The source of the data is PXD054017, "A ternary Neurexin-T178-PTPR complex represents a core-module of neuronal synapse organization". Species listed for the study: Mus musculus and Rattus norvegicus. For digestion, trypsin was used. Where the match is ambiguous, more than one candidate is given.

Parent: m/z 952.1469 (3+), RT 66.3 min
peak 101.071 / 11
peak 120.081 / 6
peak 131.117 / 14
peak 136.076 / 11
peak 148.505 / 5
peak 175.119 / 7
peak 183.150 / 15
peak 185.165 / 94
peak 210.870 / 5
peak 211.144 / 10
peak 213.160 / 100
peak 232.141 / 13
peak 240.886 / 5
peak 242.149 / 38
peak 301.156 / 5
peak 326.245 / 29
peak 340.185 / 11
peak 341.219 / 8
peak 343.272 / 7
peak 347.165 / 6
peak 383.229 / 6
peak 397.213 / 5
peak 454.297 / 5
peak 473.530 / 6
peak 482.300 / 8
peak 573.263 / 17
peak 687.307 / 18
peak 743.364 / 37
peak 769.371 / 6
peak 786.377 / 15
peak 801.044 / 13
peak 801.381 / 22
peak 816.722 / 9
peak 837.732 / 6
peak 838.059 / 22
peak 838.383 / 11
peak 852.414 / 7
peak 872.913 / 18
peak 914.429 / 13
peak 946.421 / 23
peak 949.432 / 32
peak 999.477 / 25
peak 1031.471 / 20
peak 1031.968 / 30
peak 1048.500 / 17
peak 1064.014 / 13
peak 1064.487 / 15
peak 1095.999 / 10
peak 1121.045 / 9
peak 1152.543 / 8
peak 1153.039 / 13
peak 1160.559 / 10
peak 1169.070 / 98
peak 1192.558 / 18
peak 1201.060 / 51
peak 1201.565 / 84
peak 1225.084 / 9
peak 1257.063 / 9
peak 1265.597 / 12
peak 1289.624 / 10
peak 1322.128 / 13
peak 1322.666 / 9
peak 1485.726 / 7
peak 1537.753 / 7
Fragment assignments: 175.119 (y1 +R), 1322.666 (y11), 1485.726 (y12 +Y), 743.364 (y12²⁺), 872.913 (y15²⁺ +GSD), 946.421 (y16²⁺ +M[+15.9949]), 1031.471 (y18²⁺ +GI), 1095.999 (y19²⁺ +E), 1152.543 (y20²⁺ +L), 1201.060 (y21²⁺ +P), 213.160 (b2 +VI), 326.245 (b3 +L), 454.297 (b4 +Q), 1192.558 (y10-NH3), 914.429 (y16-CH4SO²⁺), 999.477 (y18-CH4SO²⁺), 1169.070 (y21-CH4SO²⁺), 185.165 (a2), 340.185 (int PLE), 101.071 (immonium Q), 136.076 (immonium Y), 1031.968 (y18²⁺ 13C), 1153.039 (y20²⁺ 13C), 1201.565 (y21²⁺ 13C)
Peptide: VILQPLEGIM[+15.9949]GSDYINANYVD[-18.0106]GYRR
Certainty: 35%
Measured neutral mass: 2853.419 Da